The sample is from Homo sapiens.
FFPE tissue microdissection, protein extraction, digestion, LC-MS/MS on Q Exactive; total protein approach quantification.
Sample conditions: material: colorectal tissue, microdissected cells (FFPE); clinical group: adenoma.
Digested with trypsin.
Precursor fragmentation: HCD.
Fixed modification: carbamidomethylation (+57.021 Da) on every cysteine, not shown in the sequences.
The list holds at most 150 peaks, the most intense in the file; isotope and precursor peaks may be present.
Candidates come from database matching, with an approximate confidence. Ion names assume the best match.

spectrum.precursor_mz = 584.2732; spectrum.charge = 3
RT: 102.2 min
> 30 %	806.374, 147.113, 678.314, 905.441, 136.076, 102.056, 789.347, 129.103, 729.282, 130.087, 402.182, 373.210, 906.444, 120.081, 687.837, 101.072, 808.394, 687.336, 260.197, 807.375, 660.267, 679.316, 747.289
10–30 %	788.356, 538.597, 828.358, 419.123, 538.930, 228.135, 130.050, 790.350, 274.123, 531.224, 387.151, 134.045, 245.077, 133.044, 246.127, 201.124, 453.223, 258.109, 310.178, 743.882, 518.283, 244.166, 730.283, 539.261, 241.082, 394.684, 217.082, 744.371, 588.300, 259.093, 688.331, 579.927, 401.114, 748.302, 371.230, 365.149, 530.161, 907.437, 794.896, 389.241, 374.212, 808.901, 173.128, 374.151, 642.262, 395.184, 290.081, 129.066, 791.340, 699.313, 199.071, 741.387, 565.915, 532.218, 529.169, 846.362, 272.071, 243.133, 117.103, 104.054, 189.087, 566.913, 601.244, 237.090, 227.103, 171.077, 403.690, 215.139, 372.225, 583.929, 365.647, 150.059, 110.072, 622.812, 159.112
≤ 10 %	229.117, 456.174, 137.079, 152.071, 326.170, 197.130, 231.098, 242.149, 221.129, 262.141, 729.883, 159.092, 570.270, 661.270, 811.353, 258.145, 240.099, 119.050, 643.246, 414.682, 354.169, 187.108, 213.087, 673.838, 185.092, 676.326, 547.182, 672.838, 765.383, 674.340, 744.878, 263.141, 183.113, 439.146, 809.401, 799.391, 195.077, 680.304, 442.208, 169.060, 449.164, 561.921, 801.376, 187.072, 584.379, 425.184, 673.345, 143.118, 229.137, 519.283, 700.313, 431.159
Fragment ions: 147.113 = y1+ +K, 260.197 = y2+ +L, 389.241 = y3+ +E, 518.283 = y4+ +E, 678.314 = y5+ +C, 806.374 = y6+ +Q, 403.690 = y6++, 905.441 = y7+ +V, 453.223 = y7++, 274.123 = b2+ +CL, 402.182 = b3+ +Q, 531.224 = b4+ +E, 660.267 = b5+ +E, 846.362 = b7+ +SV, 129.103 = y1-H2O+, 130.087 = y1-NH3+, 371.230 = y3-H2O+, 788.356 = y6-H2O+, 789.347 = y6-NH3+, 394.684 = y6-H2O++, 642.262 = b5-H2O+, 643.246 = b5-NH3+, 729.282 = b6-H2O+, 828.358 = b7-H2O+, 133.044 = a1+, 246.127 = a2+, 159.112 = internal SV-CO, 187.108 = internal SV, 189.087 = internal ES-CO, 199.071 = internal ES-H2O, 215.139 = internal EL-CO, 217.082 = internal ES, 228.135 = internal VQ, 231.098 = internal EE-CO, 240.099 = internal QE-H2O, 241.082 = internal EE-H2O, 242.149 = internal LQ, 243.133 = internal EL, 258.109 = internal QE, 259.093 = internal EE, 272.071 = internal CE-H2O, 290.081 = internal CE, 387.151 = internal QEE, 401.114 = internal CEE-H2O, 419.123 = internal CEE, 547.182 = internal QCEE, 101.072 = Q immonium, 102.056 = E immonium, 229.137 = internal VQ isotope, 395.184 = y6-H2O++ isotope, 519.283 = y4+ isotope, 661.270 = b5+ isotope, 679.316 = y5+ isotope, 730.283 = b6-H2O+ isotope, 790.350 = y6-NH3+ isotope, 807.375 = y6+ isotope, 906.444 = y7+ isotope
Assignment: CLQEESVVQCEELK
Confidence: near certain, 99%
Lower-ranked matches: none close
Share of listed intensity explained: 56%
From protein: GRIP and coiled-coil domain-containing protein 2 (GCC2, Q8IWJ2)
Residues: 817-830
Species: Homo sapiens
Measured neutral mass: 1749.798 Da
Order taken from the database: C1-L2, S6-V7